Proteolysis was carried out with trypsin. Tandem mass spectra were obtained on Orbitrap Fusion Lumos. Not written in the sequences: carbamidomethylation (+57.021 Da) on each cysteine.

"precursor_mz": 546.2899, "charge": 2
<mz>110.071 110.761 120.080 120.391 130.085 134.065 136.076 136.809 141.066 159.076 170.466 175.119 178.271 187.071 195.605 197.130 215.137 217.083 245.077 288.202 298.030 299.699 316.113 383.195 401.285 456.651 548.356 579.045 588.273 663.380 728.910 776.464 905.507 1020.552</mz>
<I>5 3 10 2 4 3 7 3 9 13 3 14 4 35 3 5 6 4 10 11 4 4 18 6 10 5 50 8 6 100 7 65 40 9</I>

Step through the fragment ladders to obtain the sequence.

The precursor sits at m/z 546.2899 with charge 2+, so the neutral mass is 1090.565 Da.

y ladder, read from the C-terminal end, beginning with water plus a proton (19.018):
y1 175.119: +156.101 = R
y2 288.202: +113.083 = L/I
y3 401.285: +113.083 = L/I
y4 548.356: +147.071 = F
y5 663.380: +115.024 = D
y6 776.464: +113.084 = L/I
y7 905.507: +129.043 = E
Subtracting the last y ion from MH+: 186.07 = a gap, perhaps W, or A + D, or E + G

b series, N-terminal residue first, counted from a proton (1.007):
b(n) 187.071: +186.064 = a gap, perhaps W, or A + D, or E + G
b(n) 316.113: +129.042 = E

Putting the steps together: [186.064]ELDFLLR. This is not a full sequence. L stands for leucine or isoleucine, which have the same mass.

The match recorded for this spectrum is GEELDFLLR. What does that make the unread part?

186.064 Da is GE, whose residues add up to 186.064.
Whole peptide: calculated 1090.566 Da, measured 1090.565.

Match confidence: 99%
Peaks accounted for: 120.080 is immonium F, 159.076 is a2, 175.119 is y1, 187.071 is b2, 288.202 is y2, 316.113 is b3, 401.285 is y3, 548.356 is y4, 663.380 is y5, 776.464 is y6, 905.507 is y7